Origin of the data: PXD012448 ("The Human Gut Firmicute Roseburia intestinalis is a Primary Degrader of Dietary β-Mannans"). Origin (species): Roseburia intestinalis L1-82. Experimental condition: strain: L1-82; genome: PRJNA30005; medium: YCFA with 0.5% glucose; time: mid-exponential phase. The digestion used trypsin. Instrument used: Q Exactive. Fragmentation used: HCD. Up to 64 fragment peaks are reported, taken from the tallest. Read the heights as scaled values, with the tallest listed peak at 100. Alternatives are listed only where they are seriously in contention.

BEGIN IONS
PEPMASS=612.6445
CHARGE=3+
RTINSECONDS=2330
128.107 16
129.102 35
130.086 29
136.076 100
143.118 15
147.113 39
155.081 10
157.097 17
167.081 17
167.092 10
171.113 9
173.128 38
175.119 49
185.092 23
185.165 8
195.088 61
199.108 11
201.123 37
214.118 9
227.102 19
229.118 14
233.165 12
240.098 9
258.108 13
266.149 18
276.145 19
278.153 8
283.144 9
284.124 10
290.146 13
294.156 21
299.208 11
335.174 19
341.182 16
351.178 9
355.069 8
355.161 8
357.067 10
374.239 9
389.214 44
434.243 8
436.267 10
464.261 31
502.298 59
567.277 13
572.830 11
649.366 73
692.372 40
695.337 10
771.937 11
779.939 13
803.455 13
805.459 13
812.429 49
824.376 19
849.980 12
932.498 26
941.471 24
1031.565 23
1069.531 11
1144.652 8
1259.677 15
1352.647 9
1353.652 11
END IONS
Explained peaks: [(175.119, "y1"), (290.146, "y2"), (389.214, "y3"), (502.298, "y4"), (649.366, "y5"), (812.429, "y6"), (941.471, "y7"), (1069.531, "y8"), (1352.647, "y11"), (201.123, "b2"), (173.128, "a2"), (284.124, "internal-GPE"), (341.182, "internal-PSVG"), (355.161, "internal-PEQ"), (567.277, "internal-PSVGPE"), (136.076, "imm Y"), (1353.652, "y11 isotope")]
Peptide call: VTPSVGPEQEYFIVDR
Posterior probability: 99%
Also possible: none close
PTMs: none
Chemical formula: C83H126N20O27
Calculated monoisotopic mass: 1834.9101 Da
Explained intensity: 42%
Bonds covered: 10 of 15
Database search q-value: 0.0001
Source protein: Glutamate--ammonia ligase, catalytic domain protein (glnA, C7G5D7)
Residues: 196-211
Observed mass: 1834.912 Da
Likely co-fragmented peptide: HGVGIIDIVENRVVGMK/3 at m/z 612.68, with y1 147.113, b2 195.088, y2 278.153, b3 294.156, y3 335.174, b4 351.178, y4 434.243, b5 464.261, b7 692.372, y7 803.455, b8 805.459, y8 932.498, y9 1031.565, y10 1144.652, y11 1259.677